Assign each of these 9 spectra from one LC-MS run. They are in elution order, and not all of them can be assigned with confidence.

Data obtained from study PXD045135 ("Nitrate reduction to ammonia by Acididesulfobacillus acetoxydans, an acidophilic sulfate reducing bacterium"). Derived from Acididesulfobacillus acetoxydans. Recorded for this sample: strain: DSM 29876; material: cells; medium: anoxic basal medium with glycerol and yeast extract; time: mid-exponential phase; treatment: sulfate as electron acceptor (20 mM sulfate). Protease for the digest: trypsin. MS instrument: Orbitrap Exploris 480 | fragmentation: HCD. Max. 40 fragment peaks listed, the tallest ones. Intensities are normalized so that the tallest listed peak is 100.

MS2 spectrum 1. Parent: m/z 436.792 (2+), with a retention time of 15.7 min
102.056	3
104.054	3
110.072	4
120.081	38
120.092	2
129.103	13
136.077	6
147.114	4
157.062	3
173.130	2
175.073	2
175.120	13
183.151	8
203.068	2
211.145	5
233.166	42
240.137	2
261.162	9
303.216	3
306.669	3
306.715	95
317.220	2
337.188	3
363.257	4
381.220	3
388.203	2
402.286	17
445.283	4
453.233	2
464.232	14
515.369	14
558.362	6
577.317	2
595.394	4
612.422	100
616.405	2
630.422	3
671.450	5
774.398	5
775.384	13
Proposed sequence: FLPLVKR
Estimated confidence: 95%
Next best: nothing close
Chemical formula: C43H73N11O8 | Protein: DNA-directed RNA polymerase (DEACI_0248, A0A8S0XCY8) | Protein positions: 27-33 | Order not fixed by the main ion series: none
Peak labels: immonium F (120.081), y1 (175.120), internal LP-CO (183.151), internal LP (211.145), a2 (233.166), b2 (261.162), y2 (303.216), y5^2+ (306.715), y6^2+ (363.257), y3 (402.286), y4 (515.369), y5-NH3 (595.394), y5 (612.422)
Probably mixed in: SDLIQAVK (2+, m/z 437.26): y1 (147.114), b2 (203.068), y3 (317.220), y4 (445.283), y5 (558.362), y6 (671.450)

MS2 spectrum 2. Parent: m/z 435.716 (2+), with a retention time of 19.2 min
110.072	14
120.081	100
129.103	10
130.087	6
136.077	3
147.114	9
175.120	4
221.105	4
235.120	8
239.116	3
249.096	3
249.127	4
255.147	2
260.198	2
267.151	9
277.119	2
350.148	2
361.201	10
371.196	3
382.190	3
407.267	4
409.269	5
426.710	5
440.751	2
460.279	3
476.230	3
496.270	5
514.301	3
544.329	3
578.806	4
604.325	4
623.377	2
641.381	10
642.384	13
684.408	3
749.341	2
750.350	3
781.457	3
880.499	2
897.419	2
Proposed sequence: not identified

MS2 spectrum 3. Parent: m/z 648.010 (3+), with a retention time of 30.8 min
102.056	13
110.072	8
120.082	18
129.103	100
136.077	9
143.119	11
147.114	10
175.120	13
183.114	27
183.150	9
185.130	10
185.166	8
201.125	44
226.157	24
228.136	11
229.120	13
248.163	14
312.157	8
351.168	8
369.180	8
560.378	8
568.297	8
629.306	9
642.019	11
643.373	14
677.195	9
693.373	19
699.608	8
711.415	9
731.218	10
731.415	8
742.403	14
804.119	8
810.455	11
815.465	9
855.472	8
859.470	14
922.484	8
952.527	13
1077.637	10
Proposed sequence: none found

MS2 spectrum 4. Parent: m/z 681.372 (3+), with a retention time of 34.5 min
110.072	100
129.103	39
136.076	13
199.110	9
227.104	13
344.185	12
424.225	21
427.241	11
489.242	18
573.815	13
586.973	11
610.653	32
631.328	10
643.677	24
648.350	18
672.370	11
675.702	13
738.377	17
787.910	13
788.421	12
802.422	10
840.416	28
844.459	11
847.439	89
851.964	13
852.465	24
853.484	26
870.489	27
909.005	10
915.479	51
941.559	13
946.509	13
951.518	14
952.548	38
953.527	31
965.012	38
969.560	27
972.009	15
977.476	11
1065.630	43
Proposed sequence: no reliable match

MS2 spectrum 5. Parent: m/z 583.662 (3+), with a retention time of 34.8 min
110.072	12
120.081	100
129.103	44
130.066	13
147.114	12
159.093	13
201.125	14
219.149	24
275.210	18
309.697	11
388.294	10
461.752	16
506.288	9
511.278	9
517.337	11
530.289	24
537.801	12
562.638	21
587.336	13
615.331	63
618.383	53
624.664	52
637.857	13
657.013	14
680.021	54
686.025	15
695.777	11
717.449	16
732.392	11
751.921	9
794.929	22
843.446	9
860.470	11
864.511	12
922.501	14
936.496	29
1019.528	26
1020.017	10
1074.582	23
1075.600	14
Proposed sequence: VFDLTVTLQNVTDRK
Estimated confidence: 99%
Next best: nothing close
Chemical formula: C77H129N21O25 | Protein: Uncharacterized protein (DEACI_2526, A0A8S0XC10) | Protein positions: 80-94 | Order not fixed by the main ion series: V1-F2, D3-L4, T7-L8, N10-R14
Peak labels: immonium F (120.081), y1-H2O (129.103), y1 (147.114), a2 (219.149), y9^2+ (537.801), y10^2+ (587.336), y11^2+ (637.857), y6 (732.392), y13^2+ (751.921), y7-NH3 (843.446), y7 (860.470), y9 (1074.582)

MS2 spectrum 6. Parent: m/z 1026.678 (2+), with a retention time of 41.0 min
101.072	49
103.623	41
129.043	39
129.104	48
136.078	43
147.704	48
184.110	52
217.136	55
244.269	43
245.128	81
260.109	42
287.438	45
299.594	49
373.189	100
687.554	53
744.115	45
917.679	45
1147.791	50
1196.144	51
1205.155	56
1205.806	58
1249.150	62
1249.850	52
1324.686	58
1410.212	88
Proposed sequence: not identified

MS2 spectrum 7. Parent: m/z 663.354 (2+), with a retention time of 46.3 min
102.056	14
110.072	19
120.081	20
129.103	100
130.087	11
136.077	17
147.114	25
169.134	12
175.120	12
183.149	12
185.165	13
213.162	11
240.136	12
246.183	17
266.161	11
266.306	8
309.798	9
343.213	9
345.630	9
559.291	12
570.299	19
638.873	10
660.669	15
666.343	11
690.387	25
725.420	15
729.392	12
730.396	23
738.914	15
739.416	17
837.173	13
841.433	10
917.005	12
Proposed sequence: unknown

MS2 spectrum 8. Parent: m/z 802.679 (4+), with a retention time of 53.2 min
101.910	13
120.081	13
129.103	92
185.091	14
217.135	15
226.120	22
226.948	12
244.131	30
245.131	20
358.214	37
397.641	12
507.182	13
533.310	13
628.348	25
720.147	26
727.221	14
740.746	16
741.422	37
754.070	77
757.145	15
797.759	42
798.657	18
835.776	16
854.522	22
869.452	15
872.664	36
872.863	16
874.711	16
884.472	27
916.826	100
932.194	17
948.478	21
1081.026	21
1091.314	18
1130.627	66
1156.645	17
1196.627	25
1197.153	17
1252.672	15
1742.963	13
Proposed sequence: unidentified

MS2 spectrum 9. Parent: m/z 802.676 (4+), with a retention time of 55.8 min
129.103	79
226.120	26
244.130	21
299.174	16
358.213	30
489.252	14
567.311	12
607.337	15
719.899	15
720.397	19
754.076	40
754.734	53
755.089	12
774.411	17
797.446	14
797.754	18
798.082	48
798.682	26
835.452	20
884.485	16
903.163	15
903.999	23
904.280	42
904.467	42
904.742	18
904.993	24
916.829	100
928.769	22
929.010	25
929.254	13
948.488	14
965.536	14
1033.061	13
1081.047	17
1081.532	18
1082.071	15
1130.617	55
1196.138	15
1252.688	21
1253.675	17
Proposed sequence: no reliable match